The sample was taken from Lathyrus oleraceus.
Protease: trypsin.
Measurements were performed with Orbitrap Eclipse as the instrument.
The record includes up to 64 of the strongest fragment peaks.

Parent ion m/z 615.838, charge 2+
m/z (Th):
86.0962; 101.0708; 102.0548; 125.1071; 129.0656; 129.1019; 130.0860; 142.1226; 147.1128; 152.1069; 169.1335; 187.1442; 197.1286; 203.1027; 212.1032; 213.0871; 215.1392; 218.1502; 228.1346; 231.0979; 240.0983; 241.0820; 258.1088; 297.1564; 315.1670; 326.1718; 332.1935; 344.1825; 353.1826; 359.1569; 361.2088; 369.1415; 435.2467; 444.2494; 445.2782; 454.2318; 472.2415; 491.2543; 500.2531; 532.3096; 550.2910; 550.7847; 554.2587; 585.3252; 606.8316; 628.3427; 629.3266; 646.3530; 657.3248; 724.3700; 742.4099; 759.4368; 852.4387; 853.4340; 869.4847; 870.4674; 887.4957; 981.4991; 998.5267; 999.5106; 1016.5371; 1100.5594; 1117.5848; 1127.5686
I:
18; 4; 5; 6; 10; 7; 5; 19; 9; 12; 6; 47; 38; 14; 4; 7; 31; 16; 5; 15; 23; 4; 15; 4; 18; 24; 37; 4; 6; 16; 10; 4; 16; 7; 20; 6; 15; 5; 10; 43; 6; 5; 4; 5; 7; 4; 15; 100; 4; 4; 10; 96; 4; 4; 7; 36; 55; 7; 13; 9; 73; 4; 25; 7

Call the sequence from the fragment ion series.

Precursor m/z 615.838 at 2+ works out to 1229.661 Da neutral mass.

Reading from the C-terminal end, the y series starts at water plus a proton (19.018):
y1 147.1128: +128.0950 = K
y2 218.1502: +71.0374 = A
y3 332.1935: +114.0433 = N
y4 445.2782: +113.0847 = L/I
y5 532.3096: +87.0314 = S
y6 646.3530: +114.0434 = N
y7 759.4368: +113.0838 = L/I
y8 887.4957: +128.0589 = Q
y9 1016.5371: +129.0414 = E
y10 1117.5848: +101.0477 = T
MH+ - last y ion: 113.08 = L/I

Series: b; read from: N-terminus; start: a proton (1.007):
b2 215.1392: +214.1319 = perhaps L/I + T (order unknown)
b3 344.1825: +129.0433 = E
b4 472.2415: +128.0590 = Q
b5 585.3252: +113.0837 = L/I

LTEQLNSLNAK is the matched peptide, and its calculated mass is 1229.662 Da. Telling L from I takes more than these masses.

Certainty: high, 99%
Peak assignments:
| m/z | ion |
|---|---|
| 86.0962 | imm L/I |
| 101.0708 | imm Q |
| 102.0548 | imm E |
| 129.1019 | y1-H2O |
| 130.0860 | y1-NH3 |
| 147.1128 | y1 |
| 187.1442 | a2 |
| 197.1286 | b2-H2O |
| 203.1027 | int TE-CO |
| 213.0871 | int TE-H2O |
| 215.1392 | b2 |
| 218.1502 | y2 |
| 228.1346 | int LN |
| 231.0979 | int TE |
| 240.0983 | int EQ-H2O |
| 258.1088 | int EQ |
| 315.1670 | y3-NH3 |
| 326.1718 | b3-H2O |
| 332.1935 | y3 |
| 344.1825 | b3 |
| 359.1569 | int TEQ |
| 435.2467 | y8-H2O^2 |
| 444.2494 | y8^2 |
| 445.2782 | y4 |
| 454.2318 | b4-H2O |
| 472.2415 | b4 |
| 532.3096 | y5 |
| 550.2910 | y10-H2O^2 |
| 550.7847 | y10-NH3^2 |
| 585.3252 | b5 |
| 606.8316 | prec-H2O^2 |
| 628.3427 | y6-H2O |
| 629.3266 | y6-NH3 |
| 646.3530 | y6 |
| 742.4099 | y7-NH3 |
| 759.4368 | y7 |
| 869.4847 | y8-H2O |
| 870.4674 | y8-NH3 |
| 887.4957 | y8 |
| 998.5267 | y9-H2O |
| 999.5106 | y9-NH3 |
| 1016.5371 | y9 |
| 1100.5594 | y10-NH3 |
| 1117.5848 | y10 |